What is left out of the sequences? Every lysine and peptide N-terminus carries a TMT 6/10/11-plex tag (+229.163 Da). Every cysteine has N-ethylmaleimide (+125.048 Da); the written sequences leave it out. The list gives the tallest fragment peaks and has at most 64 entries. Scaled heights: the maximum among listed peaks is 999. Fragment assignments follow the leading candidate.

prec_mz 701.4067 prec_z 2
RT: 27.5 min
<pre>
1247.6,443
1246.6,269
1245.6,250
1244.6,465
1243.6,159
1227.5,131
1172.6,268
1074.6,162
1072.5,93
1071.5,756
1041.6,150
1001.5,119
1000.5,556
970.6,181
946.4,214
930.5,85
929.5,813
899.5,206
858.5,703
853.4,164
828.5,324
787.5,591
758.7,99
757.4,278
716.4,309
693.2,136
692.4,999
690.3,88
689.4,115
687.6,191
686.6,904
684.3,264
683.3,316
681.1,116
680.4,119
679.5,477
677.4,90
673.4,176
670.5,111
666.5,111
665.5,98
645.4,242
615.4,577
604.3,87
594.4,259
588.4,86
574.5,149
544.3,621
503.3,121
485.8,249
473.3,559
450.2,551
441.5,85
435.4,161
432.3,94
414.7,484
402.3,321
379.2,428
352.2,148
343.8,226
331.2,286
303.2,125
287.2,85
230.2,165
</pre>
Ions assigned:
- y4, 432.3
- y5, 503.3
- y7, 645.4
- y8, 716.4
- y9, 787.5
- y10, 858.5
- y11, 929.5
- y12, 1000.5
- y13, 1071.5
- b1, 331.2
- b2, 402.3
- b3, 473.3
- b4, 544.3
- b5, 615.4
- b6, 686.6
- b7, 757.4
- b8, 828.5
- b9, 899.5
- b10, 970.6
- b11, 1041.6
- b13, 1227.5
- a1, 303.2
- precursor-H2O 2+, 692.4
- b6 M+1, 687.6
- y11 M+1, 930.5
- y12 M+1, 1001.5
- y13 M+1, 1072.5
Call: TAAAAAAAAAAVSR - very strong
Modifications: only the fixed ones
Monoisotopic mass: 1400.7939 Da
Intensity explained: 57%
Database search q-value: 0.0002
Neutral mass: 1400.799 Da
Stretches of unproven order: V12-S13

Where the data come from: In terms of species, the sample is from Mus musculus. The proteins underwent trypsin digestion. MS/MS on LTQ Orbitrap Velos, fragmentation by CID. MS2 resolution: low (0.5 m/z tolerance).